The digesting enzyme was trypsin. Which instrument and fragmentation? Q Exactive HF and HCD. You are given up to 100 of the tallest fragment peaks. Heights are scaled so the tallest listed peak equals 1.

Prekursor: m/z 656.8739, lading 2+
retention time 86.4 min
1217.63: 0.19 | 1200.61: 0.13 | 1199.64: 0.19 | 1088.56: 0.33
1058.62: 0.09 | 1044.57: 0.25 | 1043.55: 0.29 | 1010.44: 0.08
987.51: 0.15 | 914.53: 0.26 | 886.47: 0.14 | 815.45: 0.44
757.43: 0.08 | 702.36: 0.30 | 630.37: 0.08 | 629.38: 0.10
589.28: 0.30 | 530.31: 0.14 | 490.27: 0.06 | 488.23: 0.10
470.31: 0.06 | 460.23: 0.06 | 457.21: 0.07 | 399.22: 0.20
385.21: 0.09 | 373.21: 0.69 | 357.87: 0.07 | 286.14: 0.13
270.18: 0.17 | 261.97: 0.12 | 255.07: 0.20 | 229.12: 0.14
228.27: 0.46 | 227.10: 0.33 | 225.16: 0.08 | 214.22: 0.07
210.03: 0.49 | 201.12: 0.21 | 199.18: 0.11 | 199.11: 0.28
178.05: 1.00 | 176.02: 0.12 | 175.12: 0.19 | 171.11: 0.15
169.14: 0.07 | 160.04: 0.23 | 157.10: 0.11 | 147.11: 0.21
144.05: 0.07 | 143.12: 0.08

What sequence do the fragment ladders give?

The precursor ion (m/z 656.8739, charge 2+) has a neutral mass of 1311.733 Da.

y ions, from the C-terminus, starting at water plus a proton (19.018):
y1 147.11: +128.09 = K
y3 373.21: +226.10 = tentatively E + P, order unknown
y4 488.23: +115.02 = D
y5 589.28: +101.05 = T
y6 702.36: +113.08 = L/I
y7 815.45: +113.09 = L/I
y8 914.53: +99.08 = V
y9 1043.55: +129.02 = E
y ion 1199.64: +156.09 = tentatively R, or G + V, order unknown
From the final y ion to the full peptide (MH+): 113.10 = L/I

The b-ion series, read from the N-terminus, with a start of 1.007 (one proton):
b2 171.11: +170.10 = tentatively A + V, or G + L/I, order unknown
b3 270.18: +99.07 = V
b4 399.22: +129.04 = E

b 171.11 plus y 1199.64 differs from the neutral mass plus two protons by 57.00 = G

These singly charged ions give only part of the sequence: LGVEVLLTD[gap 226.10]K. Mass does not tell L from I, so L stands for either.

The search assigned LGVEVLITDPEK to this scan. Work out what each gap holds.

The gap of 226.10 is PE, calculated 226.095.
Whole peptide: calculated 1311.729 Da, measured 1311.733.

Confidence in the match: confident, 99%
Fragment ions: a2 143.12, y1 147.11, b2 171.11, b3 270.18, int GVE 286.14, y3 373.21, int GVEV 385.21, b4 399.22, y4 488.23, y5 589.28, y6 702.36, y7 815.45, y8 914.53, y9 1043.55, y11 1199.64